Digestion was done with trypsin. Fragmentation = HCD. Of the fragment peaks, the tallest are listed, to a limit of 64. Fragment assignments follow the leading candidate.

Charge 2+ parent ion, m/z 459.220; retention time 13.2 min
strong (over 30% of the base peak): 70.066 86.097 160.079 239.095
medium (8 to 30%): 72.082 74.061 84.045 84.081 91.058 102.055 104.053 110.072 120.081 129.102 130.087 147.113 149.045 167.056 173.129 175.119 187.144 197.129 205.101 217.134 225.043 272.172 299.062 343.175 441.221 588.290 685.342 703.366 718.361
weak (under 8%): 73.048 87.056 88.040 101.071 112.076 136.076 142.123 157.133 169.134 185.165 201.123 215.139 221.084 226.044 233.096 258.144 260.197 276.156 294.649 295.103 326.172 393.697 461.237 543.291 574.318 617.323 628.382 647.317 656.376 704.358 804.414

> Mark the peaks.
175.119: y1 +R
441.221: y3 +HE
588.290: y4 +F
294.649: y4++
685.342: y5 +P
343.175: y5++
393.697: y6++ +T
233.096: b2 +MT
205.101: a2
70.066: immonium P
74.061: immonium T
84.045: immonium E-H2O
102.055: immonium E
104.053: immonium M
110.072: immonium H
120.081: immonium F

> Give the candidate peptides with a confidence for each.
MTPFHER
Reliability: 98%

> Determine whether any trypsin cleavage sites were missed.
None were missed.

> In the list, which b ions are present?
b2.

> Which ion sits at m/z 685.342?
m/z 685.342 represents y5, namely the last 5 residues (PFHER), charge 1+.

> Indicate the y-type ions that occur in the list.
y1, y3, y4, y5 and y6.